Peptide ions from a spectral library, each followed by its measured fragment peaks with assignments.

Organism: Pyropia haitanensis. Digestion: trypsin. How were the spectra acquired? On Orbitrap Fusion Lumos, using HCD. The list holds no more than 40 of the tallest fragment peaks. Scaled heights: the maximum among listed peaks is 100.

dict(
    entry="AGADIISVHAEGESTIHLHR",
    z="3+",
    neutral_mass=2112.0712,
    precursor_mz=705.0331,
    masses=np.array([175.119, 178.208, 178.247, 187.146, 273.872, 315.134, 383.197, 400.221, 425.263, 440.722, 444.110, 562.326, 687.304, 693.847, 694.353, 694.865, 786.898, 787.393, 843.456, 843.945, 844.429, 863.491, 900.476, 957.954, 1049.562, 1178.600, 1249.606, 1250.634, 1386.656]),
    heights=np.array([26, 92, 100, 24, 23, 82, 32, 47, 27, 26, 47, 66, 46, 80, 84, 31, 47, 62, 62, 71, 49, 37, 40, 38, 62, 64, 81, 69, 41]),
    label=["y1", "", "", "", "", "b4", "", "", "y3", "", "", "y4", "", "y12 2+", "y12 2+ isotope", "", "y14 2+", "y14 2+ isotope", "y15 2+", "", "", "y7", "", "", "y9", "y10", "y11", "b13", ""]
)
Confidence: 99%

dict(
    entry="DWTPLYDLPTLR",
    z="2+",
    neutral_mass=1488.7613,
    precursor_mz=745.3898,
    masses=np.array([129.103, 130.065, 136.076, 175.119, 178.219, 183.149, 188.678, 199.107, 201.123, 211.145, 242.150, 274.117, 302.114, 385.179, 403.167, 441.211, 486.298, 487.295, 509.653, 515.273, 544.311, 544.802, 599.390, 714.409, 759.369, 777.336, 877.478, 917.542, 918.526, 990.564, 991.551, 1087.617, 1188.677]),
    heights=np.array([6, 14, 13, 21, 56, 23, 7, 10, 17, 14, 11, 38, 30, 10, 10, 9, 30, 11, 8, 19, 11, 8, 45, 23, 9, 9, 57, 10, 13, 16, 18, 100, 18]),
    label=["", "", "Y immonium", "y1", "", "int PL-CO", "", "int TP", "", "int PL", "", "a2", "b2", "", "b3", "", "y4", "", "", "", "y9 2+", "", "y5", "y6", "", "", "y7", "", "", "y8", "", "y9", "y10"]
)
Confidence: 99%

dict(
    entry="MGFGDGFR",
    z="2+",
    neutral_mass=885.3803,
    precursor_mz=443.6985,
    masses=np.array([101.071, 104.053, 120.080, 129.101, 143.117, 145.097, 147.112, 157.134, 171.113, 172.385, 173.092, 175.118, 177.104, 178.214, 178.251, 187.139, 189.068, 202.082, 218.152, 242.150, 260.197, 272.166, 284.198, 301.118, 327.235, 341.219, 355.236, 373.279, 379.211, 454.306, 494.236, 543.392, 544.377, 551.263, 587.335, 614.426, 698.331, 713.499, 714.485, 755.348]),
    heights=np.array([12, 32, 46, 7, 14, 100, 17, 11, 20, 7, 69, 18, 10, 31, 14, 8, 18, 14, 9, 22, 37, 13, 11, 11, 9, 13, 32, 9, 51, 21, 18, 16, 10, 50, 17, 52, 28, 31, 19, 89]),
    label=["", "M immonium", "F immonium", "", "", "", "", "", "", "", "", "y1", "", "", "", "", "b2", "", "", "", "", "", "", "", "", "", "", "", "y3", "", "y4", "", "", "y5", "", "", "y6", "", "", "y7"]
)
Confidence: 99%

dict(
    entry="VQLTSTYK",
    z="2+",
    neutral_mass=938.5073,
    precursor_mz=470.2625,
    masses=np.array([117.102, 129.102, 136.076, 143.119, 147.112, 171.114, 175.120, 178.233, 187.108, 194.081, 197.128, 211.108, 228.134, 244.167, 246.154, 300.157, 310.178, 326.171, 367.201, 385.209, 411.227, 411.722, 430.988, 432.238, 434.699, 435.191, 453.213, 498.262, 499.253, 533.285, 599.307, 604.325, 605.315, 606.326, 665.254, 694.373, 712.391, 823.421, 824.414, 840.450]),
    heights=np.array([38, 17, 10, 10, 11, 10, 15, 36, 20, 11, 10, 22, 48, 22, 9, 11, 29, 14, 12, 12, 13, 17, 8, 16, 7, 11, 8, 31, 11, 31, 53, 25, 11, 13, 17, 9, 100, 34, 27, 23]),
    label=["", "y1-H2O", "Y immonium", "", "y1", "", "", "", "", "", "", "b2-NH3", "b2", "", "", "y5 2+", "y2", "", "", "", "y3", "y7-H2O 2+", "", "", "", "", "", "y4", "", "", "y5", "", "", "", "", "", "y6", "y7-NH3", "", "y7"]
)
Confidence: 99%

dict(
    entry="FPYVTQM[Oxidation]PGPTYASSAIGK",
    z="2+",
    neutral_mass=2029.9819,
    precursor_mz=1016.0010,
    masses=np.array([178.242, 204.134, 217.133, 233.128, 245.128, 261.123, 317.220, 335.173, 360.193, 388.257, 408.193, 443.231, 475.288, 479.268, 507.261, 562.319, 587.283, 590.298, 609.298, 633.358, 674.324, 736.358, 796.408, 814.374, 819.407, 832.387, 883.408, 945.473, 984.505, 994.529, 1037.482, 1051.546, 1130.594, 1148.602, 1231.637, 1295.634, 1460.754, 1461.736, 1524.742, 1525.750]),
    heights=np.array([8, 27, 14, 8, 21, 19, 14, 7, 18, 7, 27, 8, 7, 14, 16, 17, 8, 7, 8, 13, 7, 16, 8, 8, 8, 8, 19, 16, 8, 13, 7, 10, 7, 100, 16, 9, 14, 13, 11, 12]),
    label=["", "y2", "a2", "int PY-CO", "b2", "int PY", "y3", "", "int PYV", "y4", "b3", "", "y5", "a4", "b4", "y6", "int PGPTYA", "b5-H2O", "", "y7", "", "", "", "", "b7-CH4SO", "", "b7", "", "", "y10", "b9", "y11", "y12-H2O", "y12", "y13-CH4SO", "y13", "", "", "y15", "y15 isotope"]
)
Confidence: 99%

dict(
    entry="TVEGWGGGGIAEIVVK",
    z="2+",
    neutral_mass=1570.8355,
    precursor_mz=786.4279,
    masses=np.array([136.075, 147.112, 159.091, 173.097, 173.128, 178.225, 201.124, 246.182, 314.180, 342.181, 345.249, 387.183, 458.327, 542.254, 584.311, 637.305, 658.418, 730.288, 731.310, 747.991, 748.321, 752.316, 754.406, 757.996, 758.331, 762.648, 762.961, 778.461, 885.579, 896.423, 942.556, 999.587, 1038.458, 1118.602, 1132.472, 1185.665, 1242.700, 1243.690, 1371.720, 1372.753]),
    heights=np.array([15, 14, 45, 11, 100, 86, 49, 11, 13, 18, 17, 11, 12, 13, 11, 13, 23, 12, 12, 19, 22, 25, 12, 54, 52, 22, 18, 11, 11, 11, 29, 91, 13, 12, 15, 15, 21, 29, 12, 17]),
    label=["", "y1", "W immonium", "", "a2", "", "b2", "y2", "", "", "y3", "b4", "y4", "", "", "", "y6", "", "", "", "", "", "", "", "", "", "", "", "", "b10-H2O", "y10", "y11", "", "", "", "y12", "y13", "", "y14", ""]
)
Confidence: 99%